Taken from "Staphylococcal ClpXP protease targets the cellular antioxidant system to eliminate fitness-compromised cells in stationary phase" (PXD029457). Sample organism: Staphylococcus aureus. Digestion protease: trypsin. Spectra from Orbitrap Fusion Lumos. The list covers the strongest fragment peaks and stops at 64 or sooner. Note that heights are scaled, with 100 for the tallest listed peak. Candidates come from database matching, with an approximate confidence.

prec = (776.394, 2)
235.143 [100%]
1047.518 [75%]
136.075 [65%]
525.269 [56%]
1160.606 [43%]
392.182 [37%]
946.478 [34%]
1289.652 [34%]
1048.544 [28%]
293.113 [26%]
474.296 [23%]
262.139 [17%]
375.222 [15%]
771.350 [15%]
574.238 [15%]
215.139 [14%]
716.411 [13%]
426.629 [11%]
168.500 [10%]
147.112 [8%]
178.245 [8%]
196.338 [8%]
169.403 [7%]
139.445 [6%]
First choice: VYELTDDLEVIDK, probability 0.99
Calculated mass: 1550.7716 Da
Matched intensity: 75%
Bond coverage: 9 of 12
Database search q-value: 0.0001
Taxon: Staphylococcus aureus
Residues whose order the peaks leave open: V1-Y2, L8-E9
Identified fragments: 136.08 [immonium Y], 147.11 [y1], 215.14 [int(LT)], 235.14 [a2], 262.14 [y2], 293.11 [int(YE)], 375.22 [y3], 392.18 [b3], 474.30 [y4], 716.41 [y6], 946.48 [y8], 1047.52 [y9], 1160.61 [y10], 1289.65 [y11]